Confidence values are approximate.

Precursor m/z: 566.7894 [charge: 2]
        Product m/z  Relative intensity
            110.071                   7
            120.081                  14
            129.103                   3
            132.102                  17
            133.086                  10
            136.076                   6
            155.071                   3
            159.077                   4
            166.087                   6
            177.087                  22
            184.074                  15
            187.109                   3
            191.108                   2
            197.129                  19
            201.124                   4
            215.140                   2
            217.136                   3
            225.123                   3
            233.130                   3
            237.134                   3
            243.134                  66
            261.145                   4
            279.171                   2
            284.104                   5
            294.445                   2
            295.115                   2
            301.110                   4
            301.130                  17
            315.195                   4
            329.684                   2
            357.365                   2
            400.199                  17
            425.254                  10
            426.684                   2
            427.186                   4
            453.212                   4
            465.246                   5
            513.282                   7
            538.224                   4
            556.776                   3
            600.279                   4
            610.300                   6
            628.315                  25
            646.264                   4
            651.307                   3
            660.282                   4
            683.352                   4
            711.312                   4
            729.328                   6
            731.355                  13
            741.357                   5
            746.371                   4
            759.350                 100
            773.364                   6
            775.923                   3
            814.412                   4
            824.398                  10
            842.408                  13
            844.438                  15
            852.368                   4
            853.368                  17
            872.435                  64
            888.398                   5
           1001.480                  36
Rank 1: YHVLDMIEL, probability 99%
Modifications: none; Formula: C52H81N11O15S; Precursor error: +0.7 ppm; Matched intensity: 60%; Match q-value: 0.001; From protein: Ribosome production factor 2 homolog (RPF2, Q9H7B2); Residues: 111-119; Organism: Homo sapiens; Observed mass: 1131.564 Da; Residues whose order the peaks leave open: Y1-H2
Fragment annotation:
ion	m/z
immonium H	110.071
y1	132.102
immonium Y	136.076
internal HV	237.134
y2-H2O	243.134
y2	261.145
b2	301.130
b3	400.199
internal HVLD	465.246
b4	513.282
b5-H2O	610.300
b5	628.315
a6	731.355
b6	759.350
a7	844.438
b7	872.435
b8	1001.480

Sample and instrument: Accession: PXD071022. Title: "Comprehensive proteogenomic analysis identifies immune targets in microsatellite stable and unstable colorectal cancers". The origin of the sample is Homo sapiens. The sample: material: primary tumor tissue (colon); clinical group: colorectal adenocarcinoma; extract: HLA class I peptides (W6/32 immunoprecipitation). The peptides were measured without protease digestion. Acquired on Orbitrap Ascend.